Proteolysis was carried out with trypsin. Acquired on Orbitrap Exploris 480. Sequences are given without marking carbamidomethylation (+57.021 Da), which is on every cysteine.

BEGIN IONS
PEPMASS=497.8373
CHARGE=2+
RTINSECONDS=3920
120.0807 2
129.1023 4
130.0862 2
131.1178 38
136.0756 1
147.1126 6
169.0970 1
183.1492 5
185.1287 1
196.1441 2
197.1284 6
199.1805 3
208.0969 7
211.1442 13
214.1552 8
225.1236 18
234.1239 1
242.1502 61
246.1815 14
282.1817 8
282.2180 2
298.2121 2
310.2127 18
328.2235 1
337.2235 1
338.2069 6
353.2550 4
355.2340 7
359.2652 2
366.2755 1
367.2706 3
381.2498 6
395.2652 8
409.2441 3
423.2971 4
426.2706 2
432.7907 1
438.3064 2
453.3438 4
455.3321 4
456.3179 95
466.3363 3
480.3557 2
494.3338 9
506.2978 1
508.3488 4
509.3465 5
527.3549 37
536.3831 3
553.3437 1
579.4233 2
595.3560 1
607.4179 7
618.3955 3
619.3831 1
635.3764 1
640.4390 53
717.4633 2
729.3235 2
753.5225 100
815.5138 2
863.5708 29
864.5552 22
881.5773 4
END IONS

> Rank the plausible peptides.
LQILAPLVK
P(correct): 99%

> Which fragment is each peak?
- 129.1023: y1-H2O
- 130.0862: y1-NH3
- 147.1126: y1
- 169.0970: int AP
- 183.1492: int PL-CO
- 185.1287: int LA
- 211.1442: int PL
- 214.1552: a2
- 225.1236: b2-NH3
- 242.1502: b2
- 246.1815: y2
- 282.1817: int LAP
- 298.2121: int ILA
- 310.2127: int PLV
- 337.2235: b3-H2O
- 338.2069: b3-NH3
- 355.2340: b3
- 359.2652: y3
- 381.2498: int APLV
- 395.2652: int ILAP
- 426.2706: int QILA
- 438.3064: y4-H2O
- 456.3179: y4
- 527.3549: y5
- 618.3955: b6-H2O
- 619.3831: b6-NH3
- 640.4390: y6
- 753.5225: y7
- 864.5552: y8-NH3
- 881.5773: y8

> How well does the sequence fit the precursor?
Theory gives m/z 497.8366; the error is then +1.4 ppm.

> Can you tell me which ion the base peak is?
The ion observed at m/z 753.5225 is y7. It represents the last 7 residues (ILAPLVK), charge 1+.

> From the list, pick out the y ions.
y1, y2, y3, y4, y5, y6, y7 and y8.